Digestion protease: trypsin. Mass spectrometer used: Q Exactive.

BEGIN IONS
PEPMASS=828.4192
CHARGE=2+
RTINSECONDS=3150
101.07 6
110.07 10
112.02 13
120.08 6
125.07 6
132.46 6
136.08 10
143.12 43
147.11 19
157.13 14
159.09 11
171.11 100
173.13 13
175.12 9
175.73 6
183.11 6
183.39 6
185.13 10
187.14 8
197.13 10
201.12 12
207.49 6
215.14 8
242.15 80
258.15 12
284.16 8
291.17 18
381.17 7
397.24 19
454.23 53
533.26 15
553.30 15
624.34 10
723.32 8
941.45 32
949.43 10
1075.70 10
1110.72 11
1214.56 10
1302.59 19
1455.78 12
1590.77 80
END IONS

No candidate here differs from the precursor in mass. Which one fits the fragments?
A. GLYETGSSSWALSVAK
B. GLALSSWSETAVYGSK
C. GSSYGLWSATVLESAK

GLALSSWSETAVYGSK, choice B.

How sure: 99%
Assigned peaks:
* 136.08 = imm Y
* 143.12 = a2
* 147.11 = y1
* 157.13 = int. LA-CO
* 159.09 = imm W
* 171.11 = b2
* 173.13 = int. LS-CO
* 183.11 = int. LS-H2O
* 185.13 = int. LA
* 201.12 = int. LS
* 242.15 = b3
* 291.17 = y3
* 454.23 = y4
* 553.30 = y5
* 624.34 = y6
* 941.45 = y9
* 1214.56 = y11